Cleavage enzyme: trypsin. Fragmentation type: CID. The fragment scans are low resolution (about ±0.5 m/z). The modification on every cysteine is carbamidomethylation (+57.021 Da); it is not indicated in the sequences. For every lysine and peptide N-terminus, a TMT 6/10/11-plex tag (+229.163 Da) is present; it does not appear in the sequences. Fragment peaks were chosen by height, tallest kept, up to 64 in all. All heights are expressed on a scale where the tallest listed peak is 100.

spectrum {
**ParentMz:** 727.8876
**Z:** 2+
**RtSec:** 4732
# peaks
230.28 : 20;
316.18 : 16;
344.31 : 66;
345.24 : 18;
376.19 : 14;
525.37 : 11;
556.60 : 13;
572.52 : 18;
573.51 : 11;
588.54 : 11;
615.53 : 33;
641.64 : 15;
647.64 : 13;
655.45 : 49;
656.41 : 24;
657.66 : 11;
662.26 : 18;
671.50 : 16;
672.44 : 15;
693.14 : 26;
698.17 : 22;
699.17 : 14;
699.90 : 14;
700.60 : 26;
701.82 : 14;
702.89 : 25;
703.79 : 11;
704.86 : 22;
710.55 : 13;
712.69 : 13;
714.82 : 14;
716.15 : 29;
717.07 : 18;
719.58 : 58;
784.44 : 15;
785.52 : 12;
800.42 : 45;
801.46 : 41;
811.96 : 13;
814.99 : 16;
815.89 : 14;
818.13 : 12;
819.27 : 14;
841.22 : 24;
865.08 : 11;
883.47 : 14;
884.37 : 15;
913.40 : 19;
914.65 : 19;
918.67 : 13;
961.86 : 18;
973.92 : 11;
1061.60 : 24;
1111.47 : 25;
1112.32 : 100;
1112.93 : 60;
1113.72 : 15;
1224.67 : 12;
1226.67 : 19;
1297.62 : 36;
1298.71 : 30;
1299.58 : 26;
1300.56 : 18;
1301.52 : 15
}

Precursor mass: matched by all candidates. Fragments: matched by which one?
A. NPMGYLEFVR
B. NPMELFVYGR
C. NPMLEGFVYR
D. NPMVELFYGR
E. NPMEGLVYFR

Choice D, NPMVELFYGR. Matches (b and y ions) = 5 for A, 8 for B, 6 for C, 10 for D and 6 for E.

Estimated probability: 95%
Fragment matches: 655.45 y5, 784.44 y6, 883.47 y7, 1111.47 y9, 344.31 b1, 572.52 b3, 671.50 b4, 800.42 b5, 913.40 b6, 316.18 a1, 656.41 y5 13C